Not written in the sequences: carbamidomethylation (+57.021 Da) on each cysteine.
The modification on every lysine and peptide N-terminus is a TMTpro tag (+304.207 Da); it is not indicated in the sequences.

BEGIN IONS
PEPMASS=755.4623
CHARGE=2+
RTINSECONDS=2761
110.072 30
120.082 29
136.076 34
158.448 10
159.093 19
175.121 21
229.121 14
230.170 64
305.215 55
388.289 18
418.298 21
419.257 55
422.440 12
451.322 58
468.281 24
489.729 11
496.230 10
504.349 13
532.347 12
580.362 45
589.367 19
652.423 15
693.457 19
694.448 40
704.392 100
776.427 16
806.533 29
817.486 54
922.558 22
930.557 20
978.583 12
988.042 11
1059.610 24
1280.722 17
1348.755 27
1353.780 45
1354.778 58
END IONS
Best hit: NLGDLLEK
Confidence: near certain
Modified residues: only the fixed ones
Chemical formula: C55[13C]14H118N12[15N]4O20
Error: +2.7 ppm
Matched intensity: 49%
Cleavages seen: 7 of 7
Protein's organism: Mus musculus
Precursor neutral mass: 1508.910 Da
Residues the ladder does not order: none
Labelled peaks: b4 = 704.392; y1 = 451.322; tag ion = 305.215; b1 = 419.257; b5 = 817.486; y2 = 580.362; y4 = 806.533; b7 = 1059.610; b6 = 930.557; y3 = 693.457; b3 = 589.367; int DL = 229.121; a2 = 504.349; y6 = 978.583; b2 = 532.347

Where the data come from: Organism(s): Mus musculus. Recorded for this sample: material: medial prefrontal cortex. enzyme=trypsin. The instrument was Orbitrap Fusion Lumos.